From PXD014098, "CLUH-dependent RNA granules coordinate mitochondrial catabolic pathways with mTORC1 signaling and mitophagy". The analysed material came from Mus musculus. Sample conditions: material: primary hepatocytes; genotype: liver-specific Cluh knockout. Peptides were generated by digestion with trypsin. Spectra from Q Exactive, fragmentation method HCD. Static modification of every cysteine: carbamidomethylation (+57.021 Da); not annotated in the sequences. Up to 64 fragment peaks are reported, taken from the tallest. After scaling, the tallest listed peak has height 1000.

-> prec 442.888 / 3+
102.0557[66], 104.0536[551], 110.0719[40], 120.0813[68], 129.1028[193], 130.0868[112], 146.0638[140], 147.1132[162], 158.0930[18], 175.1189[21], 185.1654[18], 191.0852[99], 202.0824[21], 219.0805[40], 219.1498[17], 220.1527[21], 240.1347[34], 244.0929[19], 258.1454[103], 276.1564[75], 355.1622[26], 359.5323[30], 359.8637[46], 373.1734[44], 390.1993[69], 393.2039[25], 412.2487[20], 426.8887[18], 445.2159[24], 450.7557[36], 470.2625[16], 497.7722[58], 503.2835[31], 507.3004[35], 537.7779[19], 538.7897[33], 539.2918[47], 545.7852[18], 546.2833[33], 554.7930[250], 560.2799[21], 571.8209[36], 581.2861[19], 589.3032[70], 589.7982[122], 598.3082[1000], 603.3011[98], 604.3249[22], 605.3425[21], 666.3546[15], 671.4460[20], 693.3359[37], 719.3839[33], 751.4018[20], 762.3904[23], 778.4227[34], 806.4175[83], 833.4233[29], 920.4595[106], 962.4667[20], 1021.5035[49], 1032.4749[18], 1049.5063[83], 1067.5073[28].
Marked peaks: 147.1132 is y1; 276.1564 is y2; 390.1993 is y3; 503.2835 is y4; 751.4018 is y6; 497.7722 is y8^2; 554.7930 is y9^2; 598.3082 is y10^2; 219.0805 is b2; 129.1028 is y1-H2O; 130.0868 is y1-NH3; 258.1454 is y2-H2O; 373.1734 is y3-NH3; 545.7852 is y9-H2O^2; 546.2833 is y9-NH3^2; 589.3032 is y10-H2O^2; 589.7982 is y10-NH3^2; 191.0852 is a2; 202.0824 is internal-SN; 244.0929 is internal-NE; 445.2159 is internal-SNSR; 102.0557 is E immonium; 104.0536 is M immonium; 120.0813 is F immonium
Matches:
1) MSNSRFTLNEK [very strong, 99%]
Chemical formula: C55H91N17O19S; Share of listed intensity explained: 69%; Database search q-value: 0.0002; Protein's organism: Mus musculus; Measured neutral mass: 1325.642 Da; Order not shown by the fragments: S4-R5, F6-T7